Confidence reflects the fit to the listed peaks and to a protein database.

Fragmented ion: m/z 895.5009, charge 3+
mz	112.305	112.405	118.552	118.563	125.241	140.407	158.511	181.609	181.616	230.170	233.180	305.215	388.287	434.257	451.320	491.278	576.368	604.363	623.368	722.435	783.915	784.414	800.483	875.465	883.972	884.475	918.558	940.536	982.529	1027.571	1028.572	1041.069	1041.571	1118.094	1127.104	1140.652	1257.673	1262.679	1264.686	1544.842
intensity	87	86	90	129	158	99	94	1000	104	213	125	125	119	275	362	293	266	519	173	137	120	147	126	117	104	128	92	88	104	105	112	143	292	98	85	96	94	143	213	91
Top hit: unknown

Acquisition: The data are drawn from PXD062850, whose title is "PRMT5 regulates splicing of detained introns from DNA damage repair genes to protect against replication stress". The sample under study is from Homo sapiens. The study asks why Merkel cell carcinoma cells are sensitive to PRMT5 inhibition. Cells were treated with a PRMT5 inhibitor for 4, 8 or 12 days and profiled by multiplexed TMT proteomics, alongside CRISPR screening and transcriptome analysis of detained intron splicing. The sample: material: Merkel cell carcinoma cells. Digestion of the proteins employed trypsin. Data were collected with HCD fragmentation on Orbitrap Eclipse.